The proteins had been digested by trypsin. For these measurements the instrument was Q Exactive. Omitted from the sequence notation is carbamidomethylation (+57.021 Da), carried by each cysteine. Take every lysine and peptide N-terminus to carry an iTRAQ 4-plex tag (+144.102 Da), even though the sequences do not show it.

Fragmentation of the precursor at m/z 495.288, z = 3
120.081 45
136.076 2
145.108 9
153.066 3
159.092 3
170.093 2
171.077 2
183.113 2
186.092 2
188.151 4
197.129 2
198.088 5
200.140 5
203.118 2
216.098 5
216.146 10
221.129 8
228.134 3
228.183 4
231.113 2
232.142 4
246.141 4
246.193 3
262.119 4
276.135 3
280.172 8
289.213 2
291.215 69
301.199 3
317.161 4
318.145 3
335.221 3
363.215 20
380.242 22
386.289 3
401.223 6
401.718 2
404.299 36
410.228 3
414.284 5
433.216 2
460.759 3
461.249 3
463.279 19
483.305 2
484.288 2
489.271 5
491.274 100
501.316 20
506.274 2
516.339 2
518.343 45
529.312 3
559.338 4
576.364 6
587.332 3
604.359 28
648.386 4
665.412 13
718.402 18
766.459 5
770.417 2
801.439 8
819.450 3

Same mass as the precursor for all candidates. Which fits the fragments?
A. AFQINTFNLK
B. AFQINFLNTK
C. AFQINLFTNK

AFQINTFNLK, listed as A. Matched b and y ion counts: 11 for A, 7 for B and 7 for C.

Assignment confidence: confident
Ions assigned:
y1+ +K 291.215
y2+ +L 404.299
y3+ +N 518.343
y4+ +F 665.412
y5+ +T 766.459
b1+ +A 216.146
b2+ +F 363.215
b3+ +Q 491.274
b4+ +I 604.359
b5+ +N 718.402
b6+ +T 819.450
y2-H2O+ 386.289
y3-NH3+ 501.316
y4-NH3+ 648.386
b4-NH3+ 587.332
b6-H2O+ 801.439
a1+ 188.151
a2+ 335.221
a3+ 463.279
a4+ 576.364
int. NT-H2O 198.088
int. IN-CO 200.140
int. NT 216.098
int. IN 228.134
int. FN 262.119
int. FQ 276.135
immonium F 120.081
cleaved tag 145.108